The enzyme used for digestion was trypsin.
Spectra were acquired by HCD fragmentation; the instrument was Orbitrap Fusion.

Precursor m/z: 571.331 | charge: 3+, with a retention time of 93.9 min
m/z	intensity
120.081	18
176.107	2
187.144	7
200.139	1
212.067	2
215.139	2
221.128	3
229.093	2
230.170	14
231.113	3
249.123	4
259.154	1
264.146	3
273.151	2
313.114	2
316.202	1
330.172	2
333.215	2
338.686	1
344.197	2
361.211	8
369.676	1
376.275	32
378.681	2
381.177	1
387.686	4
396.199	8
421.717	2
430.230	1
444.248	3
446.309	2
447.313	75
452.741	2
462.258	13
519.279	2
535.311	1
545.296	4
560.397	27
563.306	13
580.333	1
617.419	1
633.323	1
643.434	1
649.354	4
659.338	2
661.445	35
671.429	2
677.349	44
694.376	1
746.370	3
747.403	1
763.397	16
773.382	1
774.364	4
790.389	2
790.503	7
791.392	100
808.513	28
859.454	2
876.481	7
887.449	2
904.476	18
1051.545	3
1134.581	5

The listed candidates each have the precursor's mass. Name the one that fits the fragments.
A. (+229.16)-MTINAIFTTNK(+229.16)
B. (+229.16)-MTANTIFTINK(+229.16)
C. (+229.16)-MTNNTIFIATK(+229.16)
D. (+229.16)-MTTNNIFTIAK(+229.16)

Answer: D

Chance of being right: 0.99
Interpreted peaks: b_5 (791.39); y_2 (447.31); b_4 (677.35); y_4 (661.45); y_1 (376.28); y_5 (808.51); y_3 (560.40); imm. F (120.08); b_6 (904.48); a_5 (763.40); tag ion (230.17); b_3 (563.31); b_2 (462.26); b_1 (361.21); a_6 (876.48); int TI-CO (187.14); y_5-H2O (790.50); b_8-H2O (1134.58); b_5-NH3 (774.36); b_3-H2O (545.30); a_4 (649.35); int FT (249.12); int FT-H2O (231.11); int FT-CO (221.13); b_2-H2O (444.25); b_7 (1051.55); b_4-H2O (659.34); a_1 (333.22); int NN (229.09); b_6-NH3 (887.45); int TI (215.14); a_3 (535.31); y_4-H2O (643.43); b_5-H2O (773.38)